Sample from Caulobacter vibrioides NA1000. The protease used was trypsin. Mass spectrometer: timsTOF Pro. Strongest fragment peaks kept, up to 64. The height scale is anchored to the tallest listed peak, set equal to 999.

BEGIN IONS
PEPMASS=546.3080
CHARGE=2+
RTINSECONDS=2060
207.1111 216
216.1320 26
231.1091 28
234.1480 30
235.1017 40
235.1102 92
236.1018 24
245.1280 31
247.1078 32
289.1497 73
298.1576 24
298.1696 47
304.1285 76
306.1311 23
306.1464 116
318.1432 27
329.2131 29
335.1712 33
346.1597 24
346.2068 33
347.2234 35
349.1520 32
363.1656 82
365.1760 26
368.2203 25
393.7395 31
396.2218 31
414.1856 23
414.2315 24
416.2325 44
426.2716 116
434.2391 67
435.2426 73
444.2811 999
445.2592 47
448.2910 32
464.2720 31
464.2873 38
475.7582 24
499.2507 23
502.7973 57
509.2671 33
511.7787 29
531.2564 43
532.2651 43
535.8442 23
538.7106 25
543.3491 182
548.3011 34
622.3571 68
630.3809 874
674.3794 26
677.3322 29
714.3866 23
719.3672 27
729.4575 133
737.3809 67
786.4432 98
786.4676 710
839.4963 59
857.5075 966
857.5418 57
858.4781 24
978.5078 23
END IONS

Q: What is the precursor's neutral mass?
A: (m/z − 1.00728) × 2 = 1090.601 Da.

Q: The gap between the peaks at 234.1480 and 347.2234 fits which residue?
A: The separation is 113.0754, consistent with leucine or isoleucine (L/I) at residue mass 113.0841.

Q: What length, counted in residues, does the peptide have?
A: Peptide length = 11 residues.

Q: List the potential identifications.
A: SFAGVSVPISK
Confidence: 0.99

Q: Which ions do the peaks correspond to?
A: a2 = 207.1111 | y2-H2O = 216.1320 | y2 = 234.1480 | b2 = 235.1102 | b3 = 306.1464 | y3-H2O = 329.2131 | a4 = 335.1712 | y3 = 347.2234 | b4 = 363.1656 | y8^2 = 393.7395 | y4-H2O = 426.2716 | y4 = 444.2811 | y10^2 = 502.7973 | b6-H2O = 531.2564 | y5 = 543.3491 | y6 = 630.3809 | y7 = 729.4575 | y8 = 786.4676 | y9-H2O = 839.4963 | y9 = 857.5075 | b9 = 858.4781

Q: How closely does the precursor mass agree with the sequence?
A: We calculate m/z 546.3084, so the error is -0.7 ppm.

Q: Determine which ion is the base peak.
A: Identity of m/z 444.2811: y4 - the last 4 residues (PISK), charge 1+.

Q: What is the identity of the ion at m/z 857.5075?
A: m/z 857.5075 is assigned as y9, that is, the last 9 residues (AGVSVPISK), charge 1+.